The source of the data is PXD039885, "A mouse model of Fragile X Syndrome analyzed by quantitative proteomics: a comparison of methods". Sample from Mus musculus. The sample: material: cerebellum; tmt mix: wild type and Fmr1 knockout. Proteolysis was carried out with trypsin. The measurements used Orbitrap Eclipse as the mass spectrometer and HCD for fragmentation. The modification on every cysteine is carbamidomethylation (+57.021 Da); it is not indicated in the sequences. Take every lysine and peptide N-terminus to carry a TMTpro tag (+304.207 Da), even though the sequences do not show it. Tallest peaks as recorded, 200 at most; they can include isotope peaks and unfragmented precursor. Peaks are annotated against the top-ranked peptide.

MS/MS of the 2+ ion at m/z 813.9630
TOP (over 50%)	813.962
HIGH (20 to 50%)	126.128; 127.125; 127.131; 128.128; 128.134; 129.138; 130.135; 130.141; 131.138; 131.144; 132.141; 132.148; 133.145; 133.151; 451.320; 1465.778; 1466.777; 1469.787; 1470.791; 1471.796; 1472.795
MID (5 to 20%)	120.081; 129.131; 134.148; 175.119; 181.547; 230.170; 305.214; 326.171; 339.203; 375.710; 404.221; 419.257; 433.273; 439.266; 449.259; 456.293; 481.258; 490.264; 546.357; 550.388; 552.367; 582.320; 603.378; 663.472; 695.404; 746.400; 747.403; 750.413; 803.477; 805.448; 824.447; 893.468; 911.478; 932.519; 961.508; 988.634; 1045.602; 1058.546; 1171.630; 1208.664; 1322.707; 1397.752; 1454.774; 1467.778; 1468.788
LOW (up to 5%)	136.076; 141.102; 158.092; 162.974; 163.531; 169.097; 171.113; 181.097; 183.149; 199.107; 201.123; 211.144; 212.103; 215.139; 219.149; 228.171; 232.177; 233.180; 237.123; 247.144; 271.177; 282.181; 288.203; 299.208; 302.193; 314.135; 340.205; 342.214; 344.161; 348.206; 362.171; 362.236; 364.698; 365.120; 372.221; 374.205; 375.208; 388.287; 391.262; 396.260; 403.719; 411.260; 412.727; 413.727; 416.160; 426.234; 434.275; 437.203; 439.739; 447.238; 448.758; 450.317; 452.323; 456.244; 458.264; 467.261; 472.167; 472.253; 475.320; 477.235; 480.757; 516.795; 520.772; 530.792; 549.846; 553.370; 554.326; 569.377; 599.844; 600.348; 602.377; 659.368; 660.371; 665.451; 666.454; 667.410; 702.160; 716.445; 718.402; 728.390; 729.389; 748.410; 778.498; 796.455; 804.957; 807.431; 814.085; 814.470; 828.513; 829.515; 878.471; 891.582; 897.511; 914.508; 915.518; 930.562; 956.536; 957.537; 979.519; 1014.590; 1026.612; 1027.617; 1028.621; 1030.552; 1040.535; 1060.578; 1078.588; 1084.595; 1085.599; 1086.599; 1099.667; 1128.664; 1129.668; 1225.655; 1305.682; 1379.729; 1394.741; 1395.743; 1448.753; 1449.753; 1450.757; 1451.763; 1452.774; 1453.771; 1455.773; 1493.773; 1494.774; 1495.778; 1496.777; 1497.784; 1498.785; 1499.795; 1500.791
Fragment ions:
mz,ion
120.081,immonium F
126.128,tag reporter
127.125,tag reporter
127.131,tag reporter
128.128,tag reporter
128.134,tag reporter
129.131,tag reporter
129.138,tag reporter
130.135,tag reporter
130.141,tag reporter
131.138,tag reporter
131.144,tag reporter
132.141,tag reporter
132.148,tag reporter
133.145,tag reporter
133.151,tag reporter
134.148,tag reporter
136.076,immonium Y
158.092,y1-NH3
175.119,y1
271.177,y2-NH3
282.181,int LPA
288.203,y2
305.214,tag ion
342.214,y3-NH3
391.262,a1
419.257,b1
439.266,y4-NH3
456.293,y4
477.235,int IESF
554.326,a2
569.377,y5
582.320,b2
667.410,a3
695.404,b3
716.445,y6
796.455,a4
803.477,y7
804.957,p-H2O 2+
805.448,p-NH3 2+
813.962,p 2+
814.470,p 2+ M+1
824.447,b4
893.468,b5-H2O
911.478,b5
914.508,y8-H2O
915.518,y8-H2O M+1
932.519,y8
1030.552,a6
1040.535,b6-H2O
1045.602,y9
1058.546,b6
1171.630,b7
1208.664,y10
ID: NYIESFLPALR (99%)
Mods: only the fixed ones
Molecular formula: C70[13C]7H120N16[15N]2O20
Precursor mass error: +0.8 ppm
Matched intensity: 50%
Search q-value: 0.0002
Precursor neutral mass: 1625.911 Da
Order not shown by the fragments: P8-A9